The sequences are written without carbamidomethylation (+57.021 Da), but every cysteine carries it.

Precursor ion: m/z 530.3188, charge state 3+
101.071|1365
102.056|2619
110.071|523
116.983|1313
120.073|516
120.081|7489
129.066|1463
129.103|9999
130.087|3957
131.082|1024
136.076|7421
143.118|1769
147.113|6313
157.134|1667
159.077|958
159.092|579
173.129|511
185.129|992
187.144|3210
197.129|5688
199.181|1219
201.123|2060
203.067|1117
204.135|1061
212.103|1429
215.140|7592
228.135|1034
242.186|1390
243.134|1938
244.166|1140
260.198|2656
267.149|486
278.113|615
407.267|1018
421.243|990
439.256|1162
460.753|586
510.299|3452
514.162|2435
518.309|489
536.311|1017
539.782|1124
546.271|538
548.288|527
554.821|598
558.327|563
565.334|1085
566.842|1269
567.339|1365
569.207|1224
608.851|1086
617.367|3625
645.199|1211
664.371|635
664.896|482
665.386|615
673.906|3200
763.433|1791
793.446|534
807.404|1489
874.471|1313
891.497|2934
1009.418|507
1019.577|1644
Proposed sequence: EILTLKQVQEFLK
Confidence: confident, 99%
PTMs: none | Measured neutral mass: 1587.935 Da
Peak annotations: {"y(1)": 147.113, "y(2)": 260.198, "y(3)": 407.267, "y(3)++": 204.135, "y(4)": 536.311, "y(5)": 664.371, "y(6)": 763.433, "y(7)": 891.497, "y(8)": 1019.577, "y(8)++": 510.299, "y(9)++": 566.842, "y(10)++": 617.367, "y(11)++": 673.906, "b(2)": 243.134, "b(11)++": 665.386, "y(1)-H2O": 129.103, "y(1)-NH3": 130.087, "y(2)-H2O": 242.186, "y(7)-NH3": 874.471, "y(9)-NH3++": 558.327, "y(10)-NH3++": 608.851, "y(11)-H2O++": 664.896, "b(4)-H2O": 439.256, "b(9)-H2O++": 518.309, "a(1)": 102.056, "a(2)": 215.140, "int QV": 228.135, "imm. Q": 101.071, "imm. F": 120.081, "y(9)++ isotope": 567.339}

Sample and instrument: Sample source (organism): Homo sapiens. Sample details: material: colorectal tissue, microdissected cells (FFPE); clinical group: normal mucosa. Digest: trypsin. Precursor fragmentation: HCD.